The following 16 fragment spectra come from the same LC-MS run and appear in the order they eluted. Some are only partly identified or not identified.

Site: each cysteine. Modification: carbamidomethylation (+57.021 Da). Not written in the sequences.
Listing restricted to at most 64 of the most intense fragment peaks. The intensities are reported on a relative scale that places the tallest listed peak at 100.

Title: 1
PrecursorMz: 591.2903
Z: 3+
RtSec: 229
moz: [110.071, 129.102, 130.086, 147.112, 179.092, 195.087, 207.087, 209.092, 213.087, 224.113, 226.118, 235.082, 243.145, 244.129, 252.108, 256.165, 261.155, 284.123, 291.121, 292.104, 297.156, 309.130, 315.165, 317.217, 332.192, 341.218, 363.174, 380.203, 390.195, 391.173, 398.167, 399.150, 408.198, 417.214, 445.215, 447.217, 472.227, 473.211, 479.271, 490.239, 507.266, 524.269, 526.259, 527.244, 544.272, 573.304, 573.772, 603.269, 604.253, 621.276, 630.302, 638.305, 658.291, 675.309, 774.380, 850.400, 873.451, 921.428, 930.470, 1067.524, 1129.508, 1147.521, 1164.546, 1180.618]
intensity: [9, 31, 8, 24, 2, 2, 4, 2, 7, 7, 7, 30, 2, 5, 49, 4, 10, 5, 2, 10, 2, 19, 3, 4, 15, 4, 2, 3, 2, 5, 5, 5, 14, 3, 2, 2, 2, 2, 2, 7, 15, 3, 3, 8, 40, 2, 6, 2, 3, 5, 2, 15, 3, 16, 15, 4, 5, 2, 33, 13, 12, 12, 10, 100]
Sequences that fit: none found

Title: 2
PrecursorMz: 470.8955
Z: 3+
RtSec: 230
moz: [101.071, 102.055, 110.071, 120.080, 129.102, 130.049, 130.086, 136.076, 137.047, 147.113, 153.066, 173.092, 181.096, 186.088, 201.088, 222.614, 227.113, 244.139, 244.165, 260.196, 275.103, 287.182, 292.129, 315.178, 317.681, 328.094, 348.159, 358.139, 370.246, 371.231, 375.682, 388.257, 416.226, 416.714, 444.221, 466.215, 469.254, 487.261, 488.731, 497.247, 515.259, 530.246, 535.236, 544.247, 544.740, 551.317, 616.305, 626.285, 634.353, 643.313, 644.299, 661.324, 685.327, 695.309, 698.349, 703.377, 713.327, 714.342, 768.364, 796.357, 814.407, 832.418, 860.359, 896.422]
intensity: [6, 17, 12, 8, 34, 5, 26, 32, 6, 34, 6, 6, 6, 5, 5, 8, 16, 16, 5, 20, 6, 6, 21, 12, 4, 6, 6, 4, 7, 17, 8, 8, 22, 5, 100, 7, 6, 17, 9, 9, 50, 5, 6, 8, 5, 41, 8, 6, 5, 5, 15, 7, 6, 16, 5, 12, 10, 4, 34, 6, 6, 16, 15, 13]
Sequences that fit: unidentified

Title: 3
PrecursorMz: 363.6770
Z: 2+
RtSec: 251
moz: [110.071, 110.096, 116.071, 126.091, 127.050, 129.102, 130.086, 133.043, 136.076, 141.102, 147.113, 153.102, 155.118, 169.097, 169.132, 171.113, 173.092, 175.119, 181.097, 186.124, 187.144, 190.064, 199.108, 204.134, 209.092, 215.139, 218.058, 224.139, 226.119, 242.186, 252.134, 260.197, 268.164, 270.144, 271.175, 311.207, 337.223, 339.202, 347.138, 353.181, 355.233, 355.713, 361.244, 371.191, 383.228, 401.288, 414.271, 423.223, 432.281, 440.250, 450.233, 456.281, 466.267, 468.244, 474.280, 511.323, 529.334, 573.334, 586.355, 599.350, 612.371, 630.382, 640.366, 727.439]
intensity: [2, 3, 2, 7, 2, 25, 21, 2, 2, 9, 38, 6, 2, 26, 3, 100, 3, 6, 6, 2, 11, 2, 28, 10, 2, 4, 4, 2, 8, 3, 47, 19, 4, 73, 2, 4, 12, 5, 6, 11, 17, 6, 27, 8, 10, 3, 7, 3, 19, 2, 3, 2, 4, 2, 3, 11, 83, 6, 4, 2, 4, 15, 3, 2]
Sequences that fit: no reliable match

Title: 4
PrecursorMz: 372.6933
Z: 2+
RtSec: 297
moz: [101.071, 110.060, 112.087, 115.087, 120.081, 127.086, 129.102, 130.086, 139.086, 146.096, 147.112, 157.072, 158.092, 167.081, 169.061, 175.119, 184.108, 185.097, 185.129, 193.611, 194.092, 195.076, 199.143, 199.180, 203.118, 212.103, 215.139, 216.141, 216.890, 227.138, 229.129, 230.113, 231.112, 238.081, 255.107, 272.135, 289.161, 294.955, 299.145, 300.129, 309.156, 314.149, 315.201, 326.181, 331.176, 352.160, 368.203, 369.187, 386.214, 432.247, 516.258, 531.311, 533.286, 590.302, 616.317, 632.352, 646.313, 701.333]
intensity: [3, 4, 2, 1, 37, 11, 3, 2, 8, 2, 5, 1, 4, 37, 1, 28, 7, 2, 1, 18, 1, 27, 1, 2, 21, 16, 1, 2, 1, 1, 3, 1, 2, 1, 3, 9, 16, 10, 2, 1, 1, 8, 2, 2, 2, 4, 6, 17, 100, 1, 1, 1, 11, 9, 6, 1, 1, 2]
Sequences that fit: unassigned

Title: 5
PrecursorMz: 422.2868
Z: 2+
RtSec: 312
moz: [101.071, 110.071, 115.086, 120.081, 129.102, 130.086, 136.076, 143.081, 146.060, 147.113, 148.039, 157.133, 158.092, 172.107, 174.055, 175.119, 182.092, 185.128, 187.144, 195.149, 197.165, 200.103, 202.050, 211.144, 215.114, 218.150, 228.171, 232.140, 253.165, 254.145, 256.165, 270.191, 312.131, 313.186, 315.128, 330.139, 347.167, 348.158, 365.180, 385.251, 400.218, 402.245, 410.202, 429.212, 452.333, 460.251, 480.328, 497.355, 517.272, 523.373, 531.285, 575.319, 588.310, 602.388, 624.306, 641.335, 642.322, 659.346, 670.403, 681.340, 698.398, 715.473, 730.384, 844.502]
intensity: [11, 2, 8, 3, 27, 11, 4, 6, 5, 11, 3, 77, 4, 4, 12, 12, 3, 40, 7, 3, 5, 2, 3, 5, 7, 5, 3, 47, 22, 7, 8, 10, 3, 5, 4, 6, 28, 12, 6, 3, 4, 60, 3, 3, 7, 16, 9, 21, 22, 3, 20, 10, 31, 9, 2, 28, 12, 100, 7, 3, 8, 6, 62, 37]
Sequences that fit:
#1 KITLAVAK, probability 45%
Ions assigned:
y1: 147.113
y2: 218.150
y6: 602.388
y7: 715.473
y1-H2O: 129.102
y1-NH3: 130.086

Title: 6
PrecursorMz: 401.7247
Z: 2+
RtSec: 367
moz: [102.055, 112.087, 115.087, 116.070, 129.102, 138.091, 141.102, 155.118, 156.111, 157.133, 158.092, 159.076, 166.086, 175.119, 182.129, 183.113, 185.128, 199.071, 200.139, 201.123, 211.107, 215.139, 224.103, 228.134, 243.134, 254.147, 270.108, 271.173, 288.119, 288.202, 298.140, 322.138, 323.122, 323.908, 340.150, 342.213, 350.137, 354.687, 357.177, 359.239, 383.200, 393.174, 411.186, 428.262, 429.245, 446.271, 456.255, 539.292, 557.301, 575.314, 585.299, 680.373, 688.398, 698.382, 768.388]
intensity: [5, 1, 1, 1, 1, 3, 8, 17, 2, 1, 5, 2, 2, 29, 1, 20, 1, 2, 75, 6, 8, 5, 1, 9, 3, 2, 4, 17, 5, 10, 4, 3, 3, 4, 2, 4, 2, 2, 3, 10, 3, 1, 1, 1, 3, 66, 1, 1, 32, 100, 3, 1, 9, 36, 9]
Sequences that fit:
#1 NLESALR, probability 95%
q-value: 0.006
Ions assigned:
y1: 175.119
y2: 288.202
y3: 359.239
y4: 446.271
y5: 575.314
y6: 688.398
b2: 228.134
b3: 357.177
y1-NH3: 158.092
y2-NH3: 271.173
y3-NH3: 342.213
y4-H2O: 428.262
y4-NH3: 429.245
y5-H2O: 557.301
b2-NH3: 211.107
b3-NH3: 340.150
a2: 200.139
internal AL-CO: 157.133
internal SA: 159.076
internal AL: 185.128
internal LE-CO: 215.139
internal LE: 243.134
internal ESA-H2O: 270.108
internal ESA: 288.119
imm E: 102.055
imm R-NH3: 112.087

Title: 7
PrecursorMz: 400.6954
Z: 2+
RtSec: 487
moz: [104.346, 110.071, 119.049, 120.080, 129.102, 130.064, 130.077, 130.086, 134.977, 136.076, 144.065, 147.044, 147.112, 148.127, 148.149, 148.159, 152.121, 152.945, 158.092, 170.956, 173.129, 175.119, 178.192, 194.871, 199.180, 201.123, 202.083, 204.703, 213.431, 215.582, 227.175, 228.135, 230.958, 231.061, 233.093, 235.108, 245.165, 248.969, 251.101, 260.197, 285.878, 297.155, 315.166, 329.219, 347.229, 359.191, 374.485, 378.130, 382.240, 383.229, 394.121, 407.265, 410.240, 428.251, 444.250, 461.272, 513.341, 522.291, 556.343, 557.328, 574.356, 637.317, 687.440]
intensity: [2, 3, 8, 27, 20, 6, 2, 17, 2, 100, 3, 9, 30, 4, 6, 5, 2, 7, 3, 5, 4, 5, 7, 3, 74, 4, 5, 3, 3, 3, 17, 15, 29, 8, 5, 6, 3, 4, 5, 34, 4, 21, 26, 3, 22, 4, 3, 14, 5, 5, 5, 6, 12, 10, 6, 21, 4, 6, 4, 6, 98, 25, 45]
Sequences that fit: unknown

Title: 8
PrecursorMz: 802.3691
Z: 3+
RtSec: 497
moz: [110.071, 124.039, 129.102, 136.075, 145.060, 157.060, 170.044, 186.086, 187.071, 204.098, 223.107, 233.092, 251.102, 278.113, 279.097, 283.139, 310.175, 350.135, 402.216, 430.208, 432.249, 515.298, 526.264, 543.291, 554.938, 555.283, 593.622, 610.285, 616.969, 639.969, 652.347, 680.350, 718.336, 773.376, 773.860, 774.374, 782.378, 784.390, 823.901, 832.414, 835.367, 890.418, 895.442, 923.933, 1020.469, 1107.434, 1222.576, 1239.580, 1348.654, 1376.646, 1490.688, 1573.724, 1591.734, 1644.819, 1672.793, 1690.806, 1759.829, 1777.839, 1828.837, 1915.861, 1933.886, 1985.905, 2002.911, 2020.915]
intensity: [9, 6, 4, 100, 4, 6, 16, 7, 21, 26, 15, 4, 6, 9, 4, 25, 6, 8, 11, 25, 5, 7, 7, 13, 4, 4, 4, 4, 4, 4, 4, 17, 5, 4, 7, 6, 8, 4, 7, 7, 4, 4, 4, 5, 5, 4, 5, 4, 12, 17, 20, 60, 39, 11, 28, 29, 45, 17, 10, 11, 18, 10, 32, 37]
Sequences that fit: no confident match

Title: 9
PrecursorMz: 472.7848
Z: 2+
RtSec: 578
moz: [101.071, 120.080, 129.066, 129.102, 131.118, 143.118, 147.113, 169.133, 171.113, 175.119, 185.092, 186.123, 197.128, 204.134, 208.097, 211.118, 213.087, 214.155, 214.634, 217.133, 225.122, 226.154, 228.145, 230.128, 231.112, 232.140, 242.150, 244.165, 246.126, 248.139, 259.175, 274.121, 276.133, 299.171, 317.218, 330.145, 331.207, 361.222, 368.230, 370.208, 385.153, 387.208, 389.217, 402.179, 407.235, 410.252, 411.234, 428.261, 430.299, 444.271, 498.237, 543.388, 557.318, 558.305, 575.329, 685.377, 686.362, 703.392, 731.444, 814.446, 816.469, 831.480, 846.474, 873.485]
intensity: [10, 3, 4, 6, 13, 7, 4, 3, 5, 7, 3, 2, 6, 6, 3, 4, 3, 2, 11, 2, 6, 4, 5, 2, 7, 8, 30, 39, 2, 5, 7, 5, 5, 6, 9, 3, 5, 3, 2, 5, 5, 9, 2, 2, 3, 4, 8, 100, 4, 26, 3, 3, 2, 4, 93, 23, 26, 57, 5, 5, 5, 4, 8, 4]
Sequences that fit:
#1 LQCLLLGK, probability 90%
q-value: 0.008
Ions assigned:
y1: 147.113
y2: 204.134
y3: 317.218
y4: 430.299
y5: 543.388
y7: 831.480
b2: 242.150
b3: 402.179
y1-H2O: 129.102
y2-H2O: 186.123
y7-NH3: 814.446
b2-NH3: 225.122
b3-NH3: 385.153
b4-NH3: 498.237
a2: 214.155
imm Q: 101.071

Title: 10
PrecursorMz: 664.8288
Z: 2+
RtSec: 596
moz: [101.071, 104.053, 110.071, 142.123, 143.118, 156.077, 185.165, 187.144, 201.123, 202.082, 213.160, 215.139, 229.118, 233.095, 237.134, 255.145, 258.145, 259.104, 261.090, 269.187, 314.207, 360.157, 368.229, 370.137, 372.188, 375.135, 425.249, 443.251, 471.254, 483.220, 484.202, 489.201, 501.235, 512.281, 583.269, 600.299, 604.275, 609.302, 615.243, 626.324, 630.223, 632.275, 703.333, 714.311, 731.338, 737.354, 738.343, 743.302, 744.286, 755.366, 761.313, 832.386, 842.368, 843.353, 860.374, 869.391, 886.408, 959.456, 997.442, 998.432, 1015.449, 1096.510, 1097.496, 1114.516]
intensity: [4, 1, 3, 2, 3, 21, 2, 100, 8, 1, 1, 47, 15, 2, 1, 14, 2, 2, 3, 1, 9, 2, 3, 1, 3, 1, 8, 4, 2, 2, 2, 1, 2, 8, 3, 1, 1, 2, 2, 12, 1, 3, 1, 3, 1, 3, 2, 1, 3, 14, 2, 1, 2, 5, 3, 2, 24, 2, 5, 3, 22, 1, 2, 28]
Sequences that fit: none found

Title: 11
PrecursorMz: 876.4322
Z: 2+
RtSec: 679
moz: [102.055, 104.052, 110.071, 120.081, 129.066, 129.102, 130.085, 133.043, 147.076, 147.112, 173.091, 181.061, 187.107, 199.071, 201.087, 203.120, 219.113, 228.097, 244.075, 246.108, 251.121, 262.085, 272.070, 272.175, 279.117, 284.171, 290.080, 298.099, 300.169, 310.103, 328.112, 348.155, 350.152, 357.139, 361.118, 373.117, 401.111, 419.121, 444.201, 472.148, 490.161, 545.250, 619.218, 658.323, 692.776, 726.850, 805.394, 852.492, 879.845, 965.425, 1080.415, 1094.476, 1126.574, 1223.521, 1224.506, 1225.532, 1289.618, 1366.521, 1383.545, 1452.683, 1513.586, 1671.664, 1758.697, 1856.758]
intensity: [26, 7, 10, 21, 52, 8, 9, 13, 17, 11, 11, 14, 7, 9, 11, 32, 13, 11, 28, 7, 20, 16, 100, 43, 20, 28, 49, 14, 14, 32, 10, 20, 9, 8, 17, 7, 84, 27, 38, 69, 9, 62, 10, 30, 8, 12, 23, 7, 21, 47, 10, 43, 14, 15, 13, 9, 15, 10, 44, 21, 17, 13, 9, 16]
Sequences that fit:
#1 WIYYCNGHGIDILK, probability 90%
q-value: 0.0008
Ions assigned:
y1: 147.112
y8: 852.492
y10: 1126.574
y11: 1289.618
y12: 1452.683
y12 2+: 726.850
b2: 300.169
y1-H2O: 129.102
y1-NH3: 130.085
a2: 272.175
imm H: 110.071
imm C(cam): 133.043
Looks chimeric with: ECEAFMVSGTECEECFLTCHK (3+), giving y2 284.171, b2 290.080, b3 419.121, y3 444.201, b4 490.161, y4 545.250, y7 965.425, y8 1094.476, y9 1223.521, y10 1383.545, y15 1856.758

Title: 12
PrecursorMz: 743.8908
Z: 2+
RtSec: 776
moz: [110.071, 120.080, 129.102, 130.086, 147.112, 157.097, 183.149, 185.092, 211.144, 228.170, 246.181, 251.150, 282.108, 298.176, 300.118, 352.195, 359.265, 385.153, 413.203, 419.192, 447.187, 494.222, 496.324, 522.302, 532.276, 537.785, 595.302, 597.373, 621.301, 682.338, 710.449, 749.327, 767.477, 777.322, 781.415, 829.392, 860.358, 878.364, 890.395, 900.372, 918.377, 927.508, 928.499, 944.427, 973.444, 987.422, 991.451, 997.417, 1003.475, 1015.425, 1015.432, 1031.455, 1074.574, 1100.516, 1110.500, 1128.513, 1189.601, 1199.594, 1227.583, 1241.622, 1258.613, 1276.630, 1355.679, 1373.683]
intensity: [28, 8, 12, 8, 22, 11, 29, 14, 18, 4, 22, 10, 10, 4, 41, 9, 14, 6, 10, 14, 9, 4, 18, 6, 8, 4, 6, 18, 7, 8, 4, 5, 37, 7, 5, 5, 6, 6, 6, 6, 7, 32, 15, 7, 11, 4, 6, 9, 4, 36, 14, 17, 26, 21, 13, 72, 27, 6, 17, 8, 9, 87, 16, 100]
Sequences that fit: unassigned

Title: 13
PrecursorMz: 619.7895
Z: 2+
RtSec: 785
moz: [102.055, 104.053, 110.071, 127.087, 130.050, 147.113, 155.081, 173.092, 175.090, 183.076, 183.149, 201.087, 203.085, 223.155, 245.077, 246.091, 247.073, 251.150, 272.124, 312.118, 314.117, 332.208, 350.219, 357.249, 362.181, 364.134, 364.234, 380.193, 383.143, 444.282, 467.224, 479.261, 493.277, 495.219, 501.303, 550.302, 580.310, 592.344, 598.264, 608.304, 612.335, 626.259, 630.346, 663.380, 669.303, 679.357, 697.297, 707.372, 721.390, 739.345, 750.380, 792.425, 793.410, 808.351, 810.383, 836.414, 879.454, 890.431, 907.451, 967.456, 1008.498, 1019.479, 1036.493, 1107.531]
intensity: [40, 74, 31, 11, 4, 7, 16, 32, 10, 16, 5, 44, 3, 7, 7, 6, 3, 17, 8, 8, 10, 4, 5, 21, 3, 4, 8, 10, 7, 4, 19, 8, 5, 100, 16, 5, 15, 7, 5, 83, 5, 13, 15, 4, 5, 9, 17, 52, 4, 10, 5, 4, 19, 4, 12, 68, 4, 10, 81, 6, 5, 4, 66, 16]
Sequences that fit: no confident match

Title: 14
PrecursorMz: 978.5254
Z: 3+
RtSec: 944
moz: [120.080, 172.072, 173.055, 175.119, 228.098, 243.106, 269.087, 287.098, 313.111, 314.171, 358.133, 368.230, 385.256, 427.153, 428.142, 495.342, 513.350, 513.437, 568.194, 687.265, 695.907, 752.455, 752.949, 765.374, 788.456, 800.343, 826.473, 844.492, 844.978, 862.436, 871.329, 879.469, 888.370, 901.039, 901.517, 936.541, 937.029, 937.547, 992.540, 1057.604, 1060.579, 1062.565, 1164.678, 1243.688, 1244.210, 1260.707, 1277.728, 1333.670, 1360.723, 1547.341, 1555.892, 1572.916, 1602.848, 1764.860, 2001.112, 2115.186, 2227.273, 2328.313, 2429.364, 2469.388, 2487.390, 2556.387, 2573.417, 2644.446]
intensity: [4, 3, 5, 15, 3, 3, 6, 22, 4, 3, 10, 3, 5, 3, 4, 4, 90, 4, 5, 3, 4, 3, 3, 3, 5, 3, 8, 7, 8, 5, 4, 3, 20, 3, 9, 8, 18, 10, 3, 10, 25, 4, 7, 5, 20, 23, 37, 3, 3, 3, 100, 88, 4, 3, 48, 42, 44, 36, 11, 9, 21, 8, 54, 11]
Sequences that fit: unassigned

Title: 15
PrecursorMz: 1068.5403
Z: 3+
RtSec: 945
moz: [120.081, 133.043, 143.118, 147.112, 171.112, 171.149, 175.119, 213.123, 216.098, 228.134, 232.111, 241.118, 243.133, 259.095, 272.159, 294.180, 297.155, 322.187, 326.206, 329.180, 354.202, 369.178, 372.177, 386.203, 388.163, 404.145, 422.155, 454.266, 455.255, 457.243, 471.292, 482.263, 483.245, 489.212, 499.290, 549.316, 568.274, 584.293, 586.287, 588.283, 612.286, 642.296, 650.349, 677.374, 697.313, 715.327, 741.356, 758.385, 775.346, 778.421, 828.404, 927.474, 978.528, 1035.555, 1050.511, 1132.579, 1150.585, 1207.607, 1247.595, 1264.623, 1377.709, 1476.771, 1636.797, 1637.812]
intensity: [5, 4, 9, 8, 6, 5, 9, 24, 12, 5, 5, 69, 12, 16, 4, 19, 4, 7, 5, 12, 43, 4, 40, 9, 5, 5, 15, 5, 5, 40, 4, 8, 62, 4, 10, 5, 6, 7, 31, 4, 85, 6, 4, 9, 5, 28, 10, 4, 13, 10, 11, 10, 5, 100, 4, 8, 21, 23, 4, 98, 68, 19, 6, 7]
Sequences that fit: unassigned

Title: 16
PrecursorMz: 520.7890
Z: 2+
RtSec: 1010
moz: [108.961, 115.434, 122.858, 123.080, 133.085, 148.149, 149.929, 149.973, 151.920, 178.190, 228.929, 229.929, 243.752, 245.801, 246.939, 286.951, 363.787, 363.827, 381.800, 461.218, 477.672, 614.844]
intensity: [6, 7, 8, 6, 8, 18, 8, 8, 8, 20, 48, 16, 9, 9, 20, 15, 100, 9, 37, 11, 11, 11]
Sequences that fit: unknown

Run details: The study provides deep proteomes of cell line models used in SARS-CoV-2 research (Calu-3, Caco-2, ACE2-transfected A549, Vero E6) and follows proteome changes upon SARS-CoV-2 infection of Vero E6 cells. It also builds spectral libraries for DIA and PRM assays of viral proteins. Sample conditions: material: cells. Digestion: trypsin. Instrument | Orbitrap Fusion Lumos.